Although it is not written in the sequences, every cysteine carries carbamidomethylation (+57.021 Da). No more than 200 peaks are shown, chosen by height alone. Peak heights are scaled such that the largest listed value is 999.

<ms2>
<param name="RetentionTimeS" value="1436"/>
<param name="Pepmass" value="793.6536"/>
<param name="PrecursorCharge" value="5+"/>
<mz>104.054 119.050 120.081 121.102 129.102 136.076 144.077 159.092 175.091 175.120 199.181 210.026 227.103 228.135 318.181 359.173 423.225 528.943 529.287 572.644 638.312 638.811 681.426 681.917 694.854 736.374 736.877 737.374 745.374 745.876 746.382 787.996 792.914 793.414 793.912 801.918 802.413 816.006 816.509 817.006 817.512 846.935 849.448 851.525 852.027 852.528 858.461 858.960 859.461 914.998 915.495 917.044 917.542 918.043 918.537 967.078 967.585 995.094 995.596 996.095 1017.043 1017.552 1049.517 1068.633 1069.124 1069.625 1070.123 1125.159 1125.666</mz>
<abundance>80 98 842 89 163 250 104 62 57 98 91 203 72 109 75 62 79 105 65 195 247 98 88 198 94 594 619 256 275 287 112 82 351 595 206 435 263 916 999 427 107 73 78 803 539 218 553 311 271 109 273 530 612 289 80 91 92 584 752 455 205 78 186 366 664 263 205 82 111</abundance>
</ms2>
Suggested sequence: VQLAHHFSEPEITLIIFGVMAGVIGTILLISYGIRR
Match confidence: 90%
Mods: none | Elemental formula: C185H299N47O47S | Bonds covered: 15 of 35 | Precursor neutral mass: 3963.232 Da | Order not shown by the fragments: V1-Q2, L3-E9, P10-E11, G22-I24, G25-R35
What each peak is: 104.054 immonium M, 120.081 immonium F, 136.076 immonium Y, 175.120 y1, 227.103 int EP, 228.135 b2, 318.181 int IFG, 359.173 int GVMA, 572.644 b15+++, 638.312 b11++, 638.811 b11++ isotope, 681.426 y12++, 694.854 b12++, 736.374 b13-H2O++, 736.877 b13-H2O++ isotope, 737.374 b13-H2O++ 2nd isotope, 745.374 b13++, 745.876 b13++ isotope, 746.382 b13++ 2nd isotope, 801.918 b14++, 802.413 b14++ isotope, 816.006 y15++, 816.509 y15++ isotope, 817.006 y15++ 2nd isotope, 817.512 y15++ 3rd isotope, 849.448 b15-H2O++, 851.525 y16++, 852.027 y16++ isotope, 852.528 y16++ 2nd isotope, 858.461 b15++, 858.960 b15++ isotope, 859.461 b15++ 2nd isotope, 914.998 b16++, 917.044 y17++, 917.542 y17++ isotope, 918.043 y17++ 2nd isotope, 918.537 y17++ 3rd isotope, 995.094 y19++, 995.596 y19++ isotope, 996.095 y19++ 2nd isotope, 1017.043 b18++, 1017.552 b18++ isotope, 1049.517 b9, 1068.633 y20++, 1125.159 y21++, 1125.666 y21++ isotope

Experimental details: The peptides come from proteins digested with trypsin. The measurements were made on Q Exactive Plus.